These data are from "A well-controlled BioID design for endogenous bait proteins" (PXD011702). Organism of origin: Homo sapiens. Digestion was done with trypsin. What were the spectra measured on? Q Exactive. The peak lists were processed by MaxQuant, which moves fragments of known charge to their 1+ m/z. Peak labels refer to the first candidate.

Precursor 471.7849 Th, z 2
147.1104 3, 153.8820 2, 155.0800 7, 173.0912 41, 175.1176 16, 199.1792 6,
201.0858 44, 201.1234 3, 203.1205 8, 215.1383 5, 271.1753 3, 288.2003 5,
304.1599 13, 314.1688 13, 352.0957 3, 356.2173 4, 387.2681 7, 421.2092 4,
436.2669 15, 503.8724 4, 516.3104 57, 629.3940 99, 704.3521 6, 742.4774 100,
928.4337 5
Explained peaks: 175.1176: y1 +R | 288.2003: y2 +L | 387.2681: y3 +V | 516.3104: y4 +E | 629.3940: y5 +L | 742.4774: y6 +I | 436.2669: y7++ +E | 201.0858: b2 +AE | 314.1688: b3 +I | 271.1753: y2-NH3 | 173.0912: a2 | 356.2173: internal EIL
Sequence: AEILEVLR (prob. 95%); alternatively AELELVLR (prob. 5%)
Mods: none | Share of listed intensity explained: 86% | Bonds covered: 7 of 7 | Species: Homo sapiens | Measured neutral mass: 941.555 Da | Cleavage: one end was not made by the enzyme